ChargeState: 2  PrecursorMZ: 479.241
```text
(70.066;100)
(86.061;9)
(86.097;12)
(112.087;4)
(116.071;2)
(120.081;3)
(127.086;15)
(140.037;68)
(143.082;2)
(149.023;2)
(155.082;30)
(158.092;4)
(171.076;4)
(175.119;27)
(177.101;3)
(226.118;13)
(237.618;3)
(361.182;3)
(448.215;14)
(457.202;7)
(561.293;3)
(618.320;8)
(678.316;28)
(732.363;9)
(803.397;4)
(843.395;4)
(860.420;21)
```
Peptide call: PGANGLSGER
Match probability: 0.99
Alternatives: none
PTMs: none; Molecular formula: C38H64N14O15; Share of listed intensity explained: 67%; Bond coverage: 8 of 9; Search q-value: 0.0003; Organism: Homo sapiens; Order not fixed by the main ion series: G8-E9
Assignments:
```text
(70.066;100) "immonium P"
(86.061;9) "?"
(86.097;12) "immonium L/I"
(112.087;4) "immonium R-NH3"
(116.071;2) "?"
(120.081;3) "?"
(127.086;15) "a2"
(140.037;68) "?"
(143.082;2) "?"
(149.023;2) "?"
(155.082;30) "b2"
(158.092;4) "y1-NH3"
(171.076;4) "?"
(175.119;27) "y1"
(177.101;3) "?"
(226.118;13) "b3"
(237.618;3) "?"
(361.182;3) "y3"
(448.215;14) "y4"
(457.202;7) "?"
(561.293;3) "y5"
(618.320;8) "y6"
(678.316;28) "?"
(732.363;9) "y7"
(803.397;4) "y8"
(843.395;4) "y9-NH3"
(860.420;21) "y9"
```

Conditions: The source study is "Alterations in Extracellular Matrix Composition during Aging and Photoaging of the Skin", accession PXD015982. organism=Homo sapiens. The sample was digested using trypsin. MS instrument: LTQ Orbitrap Velos.